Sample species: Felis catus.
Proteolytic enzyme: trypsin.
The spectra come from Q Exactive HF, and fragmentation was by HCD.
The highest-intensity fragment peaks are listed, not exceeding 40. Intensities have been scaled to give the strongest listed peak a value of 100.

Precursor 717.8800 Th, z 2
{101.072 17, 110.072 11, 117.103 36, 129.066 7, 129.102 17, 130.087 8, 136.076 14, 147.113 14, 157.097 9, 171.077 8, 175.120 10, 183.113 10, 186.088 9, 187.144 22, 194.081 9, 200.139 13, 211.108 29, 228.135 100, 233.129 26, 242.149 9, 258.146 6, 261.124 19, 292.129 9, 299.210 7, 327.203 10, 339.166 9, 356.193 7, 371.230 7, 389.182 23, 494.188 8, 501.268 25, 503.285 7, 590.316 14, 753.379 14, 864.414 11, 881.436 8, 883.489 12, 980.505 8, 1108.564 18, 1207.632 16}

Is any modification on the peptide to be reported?
No reportable modification.

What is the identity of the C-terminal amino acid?
It is lysine (K).

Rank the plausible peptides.
VQVGAVQYSDQIK, confident

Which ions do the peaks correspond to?
  101.072 Imm-Q
  129.066 int GA
  129.102 y1-H2O
  130.087 y1-NH3
  136.076 Imm-Y
  147.113 y1
  157.097 int VG
  200.139 a2
  211.108 b2-NH3
  228.135 b2
  242.149 int QI
  292.129 int QY
  299.210 a3
  327.203 b3
  356.193 int QVGA
  371.230 y3-NH3
  494.188 int QYSD
  503.285 y4
  590.316 y5
  753.379 y6
  864.414 y7-NH3
  881.436 y7
  980.505 y8
  1108.564 y10
  1207.632 y11

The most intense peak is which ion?
The ion at m/z 228.135 is b2, corresponding to the first 2 residues (VQ), charge 1+.

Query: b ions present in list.
b2 and b3.

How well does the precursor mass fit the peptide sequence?
The computed m/z is 717.8830; the error is therefore -4.2 ppm.

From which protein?
VWFA domain-containing protein (COL6A6, A0ABI7ZNB0), residues 475 to 487.